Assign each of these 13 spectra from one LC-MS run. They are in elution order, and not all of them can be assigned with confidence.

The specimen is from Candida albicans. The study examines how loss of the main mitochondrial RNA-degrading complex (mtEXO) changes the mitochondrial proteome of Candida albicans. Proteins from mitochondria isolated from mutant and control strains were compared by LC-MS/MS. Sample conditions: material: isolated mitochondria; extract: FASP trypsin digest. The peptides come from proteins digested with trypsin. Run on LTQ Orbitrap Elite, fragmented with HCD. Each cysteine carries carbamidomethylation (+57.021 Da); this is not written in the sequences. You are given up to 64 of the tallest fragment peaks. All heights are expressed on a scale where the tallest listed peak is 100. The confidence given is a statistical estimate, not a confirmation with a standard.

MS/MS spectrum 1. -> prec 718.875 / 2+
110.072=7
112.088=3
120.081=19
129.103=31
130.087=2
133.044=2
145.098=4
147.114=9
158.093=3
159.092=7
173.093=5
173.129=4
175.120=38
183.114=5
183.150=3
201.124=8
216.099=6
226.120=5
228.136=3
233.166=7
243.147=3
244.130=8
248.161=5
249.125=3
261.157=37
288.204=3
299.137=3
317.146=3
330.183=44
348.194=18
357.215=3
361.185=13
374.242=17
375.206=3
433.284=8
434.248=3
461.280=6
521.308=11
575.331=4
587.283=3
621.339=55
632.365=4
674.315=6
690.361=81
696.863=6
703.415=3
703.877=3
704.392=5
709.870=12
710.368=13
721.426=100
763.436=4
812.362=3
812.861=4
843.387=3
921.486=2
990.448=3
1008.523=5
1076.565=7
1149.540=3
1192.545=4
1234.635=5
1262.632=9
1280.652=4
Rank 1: KVTAIVESPEGER with a sodium ion in place of a proton (+21.982 Da) (unlocalised) (confidence 0.35); something unlisted (confidence 0.65)
Measured neutral mass: 1435.735 Da
Peaks accounted for: 112.09 immonium R-NH3, 158.09 y1-NH3, 175.12 y1, 361.19 y3, 587.28 y5, 674.32 y6, 709.87 precursor-H2O²⁺, 710.37 precursor-NH3²⁺, 763.44 b7, 1076.57 b10, 1192.55 y11-NH3, 1234.64 a12, 1262.63 b12

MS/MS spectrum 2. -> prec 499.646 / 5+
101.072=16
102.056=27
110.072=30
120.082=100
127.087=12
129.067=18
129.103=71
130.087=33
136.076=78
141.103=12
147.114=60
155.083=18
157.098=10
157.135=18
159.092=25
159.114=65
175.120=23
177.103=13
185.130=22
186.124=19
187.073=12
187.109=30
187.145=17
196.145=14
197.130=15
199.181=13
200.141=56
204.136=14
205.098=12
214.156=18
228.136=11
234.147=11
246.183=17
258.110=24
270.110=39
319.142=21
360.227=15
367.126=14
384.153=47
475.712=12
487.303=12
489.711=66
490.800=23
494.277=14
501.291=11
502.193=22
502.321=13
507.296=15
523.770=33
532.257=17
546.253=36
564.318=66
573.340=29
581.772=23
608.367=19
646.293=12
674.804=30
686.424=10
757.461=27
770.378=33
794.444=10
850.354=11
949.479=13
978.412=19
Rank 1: SVEMHHEQLAEGVPGDNVGFNVK picked at isotope +1 (confidence 0.99)
Modifications: none | Backbone bonds with an ion: 14 of 22 | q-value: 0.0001 | Protein match: Elongation factor 1-alpha 1 (TEF1, P0CY35) | Location: 289-311 | Measured neutral mass: 2493.194 Da (M+1 peak)
Peaks accounted for: 101.07 immonium Q, 102.06 immonium E, 110.07 immonium H, 120.08 immonium F, 127.09 internal PG-CO, 129.10 y1-H2O, 130.09 y1-NH3, 147.11 y1, 155.08 internal PG, 157.10 internal GV, 157.14 internal LA-CO, 159.11 a2, 177.10 internal GF-CO, 185.13 internal LA, 187.07 internal EG, 187.11 b2, 197.13 internal VP, 205.10 internal GF, 246.18 y2, 258.11 internal EQ, 270.11 internal PGD, 319.14 internal GFN, 360.23 y3, 384.15 internal PGDN, 489.71 b8²⁺, 507.30 y4, 523.77 y10²⁺, 546.25 b9²⁺, 564.32 y5, 581.77 b10²⁺, 646.29 b11²⁺, 674.80 b12²⁺, 850.35 b7, 949.48 y9, 978.41 b8

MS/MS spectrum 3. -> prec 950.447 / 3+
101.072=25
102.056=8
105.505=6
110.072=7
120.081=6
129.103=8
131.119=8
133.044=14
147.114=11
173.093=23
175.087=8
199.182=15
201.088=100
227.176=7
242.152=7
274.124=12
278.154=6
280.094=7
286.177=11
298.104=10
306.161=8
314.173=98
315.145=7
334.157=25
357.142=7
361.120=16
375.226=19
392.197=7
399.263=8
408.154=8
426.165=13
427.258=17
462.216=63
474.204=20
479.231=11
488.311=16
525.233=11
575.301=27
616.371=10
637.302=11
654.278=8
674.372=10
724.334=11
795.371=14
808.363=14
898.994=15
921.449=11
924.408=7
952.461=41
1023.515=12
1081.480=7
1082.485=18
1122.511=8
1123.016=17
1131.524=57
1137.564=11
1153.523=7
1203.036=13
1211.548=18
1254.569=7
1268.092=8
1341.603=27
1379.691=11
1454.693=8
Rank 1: AEIICPGSDLSNHISTAGTEASGTSNMK picked at isotope +1 (confidence 0.99)
Modifications: only the fixed ones | Backbone bonds with an ion: 17 of 27 | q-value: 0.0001 | Protein match: Alpha-1,4 glucan phosphorylase (GPH1, A0A1D8PQQ3) | Location: 714-741 | Measured neutral mass: 2848.319 Da (M+1 peak)
Peaks accounted for: 102.06 immonium E, 110.07 immonium H, 129.10 y1-H2O, 133.04 immonium C(cam), 147.11 y1, 173.09 a2, 199.18 internal II-CO, 201.09 b2, 227.18 internal II, 274.12 internal IC, 278.15 y2, 286.18 a3, 314.17 b3, 357.14 internal PGSD, 392.20 y3, 399.26 a4, 427.26 b4, 479.23 y4, 637.30 y6, 724.33 y7, 795.37 y8, 924.41 y9, 1082.49 y11, 1122.51 y23-H2O²⁺, 1123.02 y23-NH3²⁺, 1131.52 y23²⁺, 1153.52 y12, 1203.04 y24-NH3²⁺, 1211.55 y24²⁺, 1254.57 y13, 1268.09 y25²⁺, 1341.60 y14, 1454.69 y15

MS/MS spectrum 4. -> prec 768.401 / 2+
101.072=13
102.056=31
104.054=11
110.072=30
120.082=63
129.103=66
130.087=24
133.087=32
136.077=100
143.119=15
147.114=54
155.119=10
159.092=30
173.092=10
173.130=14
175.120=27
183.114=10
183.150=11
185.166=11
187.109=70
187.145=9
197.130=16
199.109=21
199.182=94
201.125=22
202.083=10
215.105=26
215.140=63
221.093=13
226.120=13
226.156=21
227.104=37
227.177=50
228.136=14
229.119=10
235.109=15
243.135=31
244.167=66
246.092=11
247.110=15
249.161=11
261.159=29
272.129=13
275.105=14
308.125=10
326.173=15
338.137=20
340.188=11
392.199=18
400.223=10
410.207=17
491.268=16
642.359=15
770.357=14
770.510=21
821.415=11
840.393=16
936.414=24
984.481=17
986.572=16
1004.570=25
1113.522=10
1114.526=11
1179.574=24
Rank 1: LIEPELFNGYDPK picked at isotope +1 (confidence 0.75); something unlisted (confidence 0.25)
Measured neutral mass: 1534.787 Da (M+1 peak)
Peaks accounted for: 102.06 immonium E, 120.08 immonium F, 129.10 y1-H2O, 130.09 y1-NH3, 136.08 immonium Y, 147.11 y1, 199.18 a2, 226.16 y2-H2O, 227.18 b2, 244.17 y2, 340.19 internal IEP, 840.39 y7, 1179.57 y10

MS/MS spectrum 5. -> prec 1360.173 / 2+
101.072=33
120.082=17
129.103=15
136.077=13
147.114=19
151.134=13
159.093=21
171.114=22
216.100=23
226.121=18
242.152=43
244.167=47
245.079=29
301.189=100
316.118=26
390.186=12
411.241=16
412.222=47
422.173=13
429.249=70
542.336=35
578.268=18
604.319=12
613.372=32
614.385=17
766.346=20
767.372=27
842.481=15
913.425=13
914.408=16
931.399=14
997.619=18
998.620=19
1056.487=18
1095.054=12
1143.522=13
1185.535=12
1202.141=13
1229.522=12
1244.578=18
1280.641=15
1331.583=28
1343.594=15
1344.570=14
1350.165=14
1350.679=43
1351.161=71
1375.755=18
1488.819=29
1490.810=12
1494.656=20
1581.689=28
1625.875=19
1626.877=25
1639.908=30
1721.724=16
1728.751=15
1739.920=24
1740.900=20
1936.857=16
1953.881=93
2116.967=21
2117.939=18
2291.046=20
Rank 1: DEASQFNSVNHNTFEGTLLAIQGPK picked at isotope +2 (confidence 0.90)
Modifications: none | Backbone bonds with an ion: 12 of 24 | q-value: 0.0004 | Protein match: Aminomethyltransferase (GCV1, A0A1D8PPW9) | Location: 142-166 | Measured neutral mass: 2718.331 Da (M+2 peak)
Peaks accounted for: 101.07 immonium Q, 120.08 immonium F, 129.10 y1-H2O, 147.11 y1, 244.17 y2, 245.08 b2, 301.19 y3, 316.12 b3, 411.24 y4-H2O, 412.22 y4-NH3, 429.25 y4, 542.34 y5, 613.37 y6, 931.40 b17-NH3²⁺, 997.62 y10, 998.62 y10 isotope, 1229.52 b11, 1350.17 precursor-H2O²⁺, 1350.68 precursor-H2O²⁺ isotope, 1488.82 y14, 1625.88 y15, 1626.88 y15 isotope, 1739.92 y16

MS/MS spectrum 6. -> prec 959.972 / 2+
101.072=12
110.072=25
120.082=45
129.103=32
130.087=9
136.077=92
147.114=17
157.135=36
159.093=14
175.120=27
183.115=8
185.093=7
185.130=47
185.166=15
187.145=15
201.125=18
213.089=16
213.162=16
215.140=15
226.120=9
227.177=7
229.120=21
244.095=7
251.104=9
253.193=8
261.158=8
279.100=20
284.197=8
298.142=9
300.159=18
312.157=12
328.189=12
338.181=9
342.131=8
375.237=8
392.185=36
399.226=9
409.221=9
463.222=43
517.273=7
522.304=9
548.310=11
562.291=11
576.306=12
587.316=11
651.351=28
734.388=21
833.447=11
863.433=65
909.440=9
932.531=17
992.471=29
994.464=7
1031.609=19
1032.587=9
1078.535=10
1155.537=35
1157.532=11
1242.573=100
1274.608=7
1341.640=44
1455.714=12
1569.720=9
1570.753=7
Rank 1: ALYDLVSYEPDELSFR picked at isotope +2 (confidence 0.99)
Modifications: none | Backbone bonds with an ion: 11 of 15 | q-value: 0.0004 | Protein match: Class E vacuolar protein-sorting machinery protein HSE1 (HSE1, Q5A895) | Location: 219-234 | Measured neutral mass: 1917.929 Da (M+2 peak)
Peaks accounted for: 120.08 immonium F, 136.08 immonium Y, 157.14 a2, 175.12 y1, 183.12 internal LS-H2O, 185.09 internal PD-CO, 185.13 b2, 185.17 internal LV-CO, 201.13 internal LS, 213.09 internal PD, 213.16 internal LV, 229.12 internal DL, 251.10 internal SY, 279.10 internal YD, 328.19 internal DLV, 342.13 internal EPD, 392.19 internal LYD, 409.22 y3, 463.22 b4, 522.30 y4, 548.31 a5, 576.31 b5, 651.35 y5, 863.43 y7, 992.47 y8, 1155.54 y9, 1242.57 y10, 1341.64 y11

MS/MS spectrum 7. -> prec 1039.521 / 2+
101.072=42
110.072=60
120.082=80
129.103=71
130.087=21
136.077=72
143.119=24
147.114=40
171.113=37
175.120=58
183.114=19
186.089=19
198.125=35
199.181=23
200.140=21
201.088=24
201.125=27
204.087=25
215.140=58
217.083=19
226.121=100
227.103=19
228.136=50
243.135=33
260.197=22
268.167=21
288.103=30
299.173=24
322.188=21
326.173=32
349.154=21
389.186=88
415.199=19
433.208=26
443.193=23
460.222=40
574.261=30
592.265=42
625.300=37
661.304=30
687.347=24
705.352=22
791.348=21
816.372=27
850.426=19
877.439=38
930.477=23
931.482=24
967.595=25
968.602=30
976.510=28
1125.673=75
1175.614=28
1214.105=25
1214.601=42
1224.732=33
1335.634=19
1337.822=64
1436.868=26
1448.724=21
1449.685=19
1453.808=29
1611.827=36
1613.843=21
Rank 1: EITTSEEIAQVATISAN[+0.9840]GDK (confidence 0.40); something unlisted (confidence 0.60)
Measured neutral mass: 2077.027 Da
Peaks accounted for: 101.07 immonium Q, 129.10 y1-H2O, 130.09 y1-NH3, 147.11 y1, 215.14 a2, 243.14 b2, 326.17 b3-H2O, 574.26 y6-H2O, 592.27 y6, 661.30 b6, 687.35 y7-H2O, 705.35 y7, 877.44 y9, 976.51 y10, 1175.61 y12

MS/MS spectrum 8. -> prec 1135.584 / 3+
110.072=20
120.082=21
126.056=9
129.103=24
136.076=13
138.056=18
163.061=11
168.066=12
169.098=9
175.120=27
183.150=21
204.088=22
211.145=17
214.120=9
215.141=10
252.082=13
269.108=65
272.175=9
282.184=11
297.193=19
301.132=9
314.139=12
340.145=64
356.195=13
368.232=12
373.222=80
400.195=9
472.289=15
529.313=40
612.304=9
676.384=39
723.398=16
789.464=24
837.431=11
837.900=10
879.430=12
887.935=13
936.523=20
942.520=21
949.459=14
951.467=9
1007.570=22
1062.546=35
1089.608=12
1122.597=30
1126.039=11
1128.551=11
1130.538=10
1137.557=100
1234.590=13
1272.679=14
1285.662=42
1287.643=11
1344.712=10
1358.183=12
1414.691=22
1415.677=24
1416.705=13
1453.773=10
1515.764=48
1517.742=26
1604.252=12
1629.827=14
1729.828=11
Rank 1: MHAPAKPTDIPIATNDTLTEYDAFLFGVPTR picked at isotope +2 (confidence 0.95)
Modifications: none | Backbone bonds with an ion: 19 of 30 | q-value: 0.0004 | Protein match: NAD(P)H quinone oxidoreductase YCP4 (YCP4, A0A1D8PT03) | Location: 49-79 | Measured neutral mass: 3403.730 Da (M+2 peak)
Peaks accounted for: 110.07 immonium H, 120.08 immonium F, 136.08 immonium Y, 169.10 internal AP, 175.12 y1, 183.15 internal IP-CO, 211.15 internal IP, 215.14 internal TL, 269.11 b2, 282.18 internal PIA, 297.19 internal PAK, 340.15 b3, 356.20 y3-NH3, 368.23 internal APAK, 373.22 y3, 472.29 y4, 529.31 y5, 612.30 internal PIATND, 676.38 y6, 789.46 y7, 837.43 b16²⁺, 879.43 b17-NH3²⁺, 887.94 b17²⁺, 936.52 y8, 949.46 b9, 1007.57 y9, 1062.55 b10, 1122.60 y10, 1272.68 b12, 1285.66 y11, 1414.69 y12, 1515.76 y13

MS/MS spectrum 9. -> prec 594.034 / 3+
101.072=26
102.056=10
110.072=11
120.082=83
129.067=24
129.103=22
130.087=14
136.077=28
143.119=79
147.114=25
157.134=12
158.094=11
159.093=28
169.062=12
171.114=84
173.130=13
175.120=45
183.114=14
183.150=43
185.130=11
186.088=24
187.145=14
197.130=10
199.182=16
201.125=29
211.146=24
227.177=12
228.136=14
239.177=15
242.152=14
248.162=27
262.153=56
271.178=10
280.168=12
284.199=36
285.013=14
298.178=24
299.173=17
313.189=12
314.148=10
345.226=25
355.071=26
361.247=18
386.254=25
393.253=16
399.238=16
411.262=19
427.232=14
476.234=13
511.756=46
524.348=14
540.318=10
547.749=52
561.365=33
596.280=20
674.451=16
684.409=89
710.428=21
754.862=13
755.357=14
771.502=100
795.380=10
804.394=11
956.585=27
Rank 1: VAILGAAGGIGQPLSLLTK picked at isotope +1 (confidence 0.99)
Modifications: none | Backbone bonds with an ion: 10 of 18 | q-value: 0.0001 | Protein match: Malate dehydrogenase, cytoplasmic (MDH1, P83778) | Location: 4-22 | Measured neutral mass: 1779.080 Da (M+1 peak)
Peaks accounted for: 101.07 immonium Q, 129.10 y1-H2O, 130.09 y1-NH3, 143.12 a2, 147.11 y1, 171.11 b2, 186.09 internal AGG, 228.14 internal GGI, 242.15 internal LGA, 248.16 y2, 280.17 internal PLS-H2O, 284.20 b3, 298.18 internal PLS, 299.17 internal IGQ, 313.19 internal LGAA, 361.25 y3, 386.25 y7²⁺, 411.26 internal PLSL, 524.35 internal PLSLL, 561.37 y5, 674.45 y6, 710.43 b9, 771.50 y7, 956.59 y9

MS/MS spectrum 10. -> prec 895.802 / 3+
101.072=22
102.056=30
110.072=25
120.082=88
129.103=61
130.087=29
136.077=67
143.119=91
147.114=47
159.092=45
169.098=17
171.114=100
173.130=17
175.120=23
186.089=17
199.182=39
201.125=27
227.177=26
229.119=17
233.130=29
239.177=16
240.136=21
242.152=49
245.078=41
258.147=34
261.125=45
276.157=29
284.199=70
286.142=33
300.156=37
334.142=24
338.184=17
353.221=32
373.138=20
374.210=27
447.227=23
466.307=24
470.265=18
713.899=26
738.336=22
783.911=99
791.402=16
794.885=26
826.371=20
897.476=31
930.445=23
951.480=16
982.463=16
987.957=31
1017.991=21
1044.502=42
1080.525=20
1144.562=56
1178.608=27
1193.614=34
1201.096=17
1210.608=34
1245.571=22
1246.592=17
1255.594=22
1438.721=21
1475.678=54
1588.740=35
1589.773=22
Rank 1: LGILSLLDEESRLPAGNDESWIEK picked at isotope +1 (confidence 0.90)
Modifications: none | Backbone bonds with an ion: 10 of 23 | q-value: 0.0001 | Protein match: Myosin 2 (MYO2, Q5AKW2) | Location: 521-544 | Measured neutral mass: 2684.384 Da (M+1 peak)
Peaks accounted for: 102.06 immonium E, 129.10 y1-H2O, 130.09 y1-NH3, 143.12 a2, 147.11 y1, 159.09 immonium W, 171.11 b2, 258.15 y2-H2O, 276.16 y2, 284.20 b3, 466.31 b5-H2O, 791.40 y6, 930.45 y16²⁺, 987.96 y17²⁺, 1044.50 y18²⁺, 1144.56 y20²⁺, 1201.10 y21²⁺, 1245.57 y11

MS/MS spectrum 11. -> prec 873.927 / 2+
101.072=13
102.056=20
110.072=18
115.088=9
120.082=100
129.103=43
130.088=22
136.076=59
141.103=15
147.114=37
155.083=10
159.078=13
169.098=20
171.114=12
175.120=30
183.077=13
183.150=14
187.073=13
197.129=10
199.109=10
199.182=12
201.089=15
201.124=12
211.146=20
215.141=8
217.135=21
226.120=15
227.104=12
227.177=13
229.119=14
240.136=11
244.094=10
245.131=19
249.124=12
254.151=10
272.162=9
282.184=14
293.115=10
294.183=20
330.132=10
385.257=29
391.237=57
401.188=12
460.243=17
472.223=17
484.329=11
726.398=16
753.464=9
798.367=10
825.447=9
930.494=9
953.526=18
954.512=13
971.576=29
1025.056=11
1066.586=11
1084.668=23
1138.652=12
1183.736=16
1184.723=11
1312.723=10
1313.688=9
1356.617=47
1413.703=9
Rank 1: GEFTDMIAAGIIDPFK, carrying a sodium ion in place of a proton (+21.982 Da) at an undetermined site (confidence 0.40); something unlisted (confidence 0.60)
Measured neutral mass: 1745.839 Da
Peaks accounted for: 102.06 immonium E, 120.08 immonium F, 129.10 y1-H2O, 130.09 y1-NH3, 147.11 y1, 159.08 a2, 187.07 b2, 294.18 y2, 391.24 y3, 953.53 y9, 1066.59 y10, 1356.62 b13, 1413.70 y13

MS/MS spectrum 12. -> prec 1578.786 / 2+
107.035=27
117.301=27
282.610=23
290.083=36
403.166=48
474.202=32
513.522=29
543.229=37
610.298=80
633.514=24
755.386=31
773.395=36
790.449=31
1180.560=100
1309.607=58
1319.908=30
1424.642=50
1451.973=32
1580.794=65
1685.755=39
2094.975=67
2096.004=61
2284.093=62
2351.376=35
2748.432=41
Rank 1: VSIACELVTSPSILFLDEPTSGLDSYNAR picked at isotope +2 (confidence 0.60); something unlisted (confidence 0.40)
Measured neutral mass: 3155.557 Da (M+2 peak)
Peaks accounted for: 403.17 internal CEL, 474.20 internal IACE, 610.30 y5, 755.39 b7-H2O, 773.40 b7, 1180.56 y11, 1309.61 y12, 1424.64 y13

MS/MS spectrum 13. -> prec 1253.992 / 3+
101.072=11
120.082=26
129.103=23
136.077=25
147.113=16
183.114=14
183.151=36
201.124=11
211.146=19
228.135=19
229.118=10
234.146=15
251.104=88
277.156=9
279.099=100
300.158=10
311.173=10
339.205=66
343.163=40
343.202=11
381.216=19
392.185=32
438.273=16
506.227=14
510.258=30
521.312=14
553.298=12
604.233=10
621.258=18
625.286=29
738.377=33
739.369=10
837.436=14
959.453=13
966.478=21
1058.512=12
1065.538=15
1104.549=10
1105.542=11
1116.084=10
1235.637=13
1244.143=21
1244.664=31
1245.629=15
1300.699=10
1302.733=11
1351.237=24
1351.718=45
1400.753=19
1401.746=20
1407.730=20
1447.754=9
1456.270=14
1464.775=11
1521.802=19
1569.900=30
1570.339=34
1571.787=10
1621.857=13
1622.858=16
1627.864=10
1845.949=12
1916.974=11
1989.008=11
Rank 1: DYLNDPIQVTIGSLELAASHTITQLVEVIDEFSK picked at isotope +1 (confidence 0.98)
Modifications: none | Backbone bonds with an ion: 22 of 33 | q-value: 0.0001 | Protein match: ATP-dependent RNA helicase DBP2 (DBP2, Q59LU0) | Location: 325-358 | Measured neutral mass: 3758.954 Da (M+1 peak)
Peaks accounted for: 101.07 immonium Q, 120.08 immonium F, 129.10 y1-H2O, 136.08 immonium Y, 147.11 y1, 183.11 internal VT-H2O, 183.15 internal PI-CO, 201.12 internal VT, 211.15 internal PI, 228.14 internal LN, 229.12 internal VE, 234.15 y2, 251.10 a2, 277.16 internal YL, 279.10 b2, 339.21 internal PIQ, 343.16 internal LND, 343.20 internal ITQ, 381.22 y3, 392.19 b3, 438.27 internal PIQV, 506.23 b4, 510.26 y4, 604.23 b5-NH3, 621.26 b5, 625.29 y5, 738.38 y6, 837.44 y7, 959.45 b8, 966.48 y8, 1058.51 b9, 1065.54 y9, 1235.64 y23-NH3²⁺, 1244.14 y23²⁺, 1300.70 y24²⁺, 1351.24 y25²⁺, 1400.75 y26²⁺, 1407.73 y12, 1456.27 y27-NH3²⁺, 1464.78 y27²⁺, 1621.86 y14, 1622.86 y14 isotope, 1845.95 y16, 1916.97 y17